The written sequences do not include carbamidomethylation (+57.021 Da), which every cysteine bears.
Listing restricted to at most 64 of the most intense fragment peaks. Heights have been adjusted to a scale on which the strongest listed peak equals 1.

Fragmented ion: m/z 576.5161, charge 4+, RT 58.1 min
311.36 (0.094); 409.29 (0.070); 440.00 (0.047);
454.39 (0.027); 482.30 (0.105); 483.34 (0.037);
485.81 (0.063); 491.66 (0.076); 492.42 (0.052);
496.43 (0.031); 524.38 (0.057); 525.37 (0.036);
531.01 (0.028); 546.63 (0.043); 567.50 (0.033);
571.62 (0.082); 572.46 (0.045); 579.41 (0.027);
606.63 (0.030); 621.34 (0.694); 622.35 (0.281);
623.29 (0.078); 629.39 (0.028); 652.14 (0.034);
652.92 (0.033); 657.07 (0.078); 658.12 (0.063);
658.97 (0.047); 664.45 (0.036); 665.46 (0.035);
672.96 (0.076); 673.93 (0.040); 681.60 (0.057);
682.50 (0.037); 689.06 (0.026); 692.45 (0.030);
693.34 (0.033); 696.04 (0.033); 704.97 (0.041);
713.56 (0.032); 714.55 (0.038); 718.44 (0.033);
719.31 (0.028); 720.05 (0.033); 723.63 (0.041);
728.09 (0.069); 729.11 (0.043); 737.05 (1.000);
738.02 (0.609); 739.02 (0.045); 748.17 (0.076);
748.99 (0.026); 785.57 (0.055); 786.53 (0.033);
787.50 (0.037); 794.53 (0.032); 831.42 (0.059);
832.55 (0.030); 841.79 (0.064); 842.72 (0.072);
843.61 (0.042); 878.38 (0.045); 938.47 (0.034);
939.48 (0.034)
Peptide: KPTEDM[Oxidation]CLTDHQPLPDFSR [very high]
Mods: oxidation on M6; Theoretical neutral mass: 2302.0358 Da; Error: -0.2 ppm; Intensity explained: 45%; Cleavages seen: 7 of 18; Protein: Bromodomain adjacent to zinc finger domain protein 2A (BAZ2A, Q9UIF9)
Assigned peaks: [(409.29, "y(3)"), (524.38, "y(4)"), (621.34, "y(5)"), (311.36, "y(5)++"), (831.42, "y(7)"), (571.62, "b(5)"), (718.44, "b(6)"), (878.38, "b(7)"), (737.05, "b(12)++"), (622.35, "y(5) M+1"), (832.55, "y(7) M+1")]

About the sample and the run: Sample source (organism): Homo sapiens. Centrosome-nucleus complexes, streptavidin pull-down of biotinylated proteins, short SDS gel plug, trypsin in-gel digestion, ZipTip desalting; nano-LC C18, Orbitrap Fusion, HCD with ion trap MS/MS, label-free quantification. Conditions of this sample: strain: HEK293 Flp-In T-REx; material: centrosome-nucleus complexes; extract: streptavidin pull-down (BioID). The peptides result from digestion with trypsin. Mass spectrometer Orbitrap Fusion, fragmentation CID. Fragment m/z values are accurate only to about 0.5.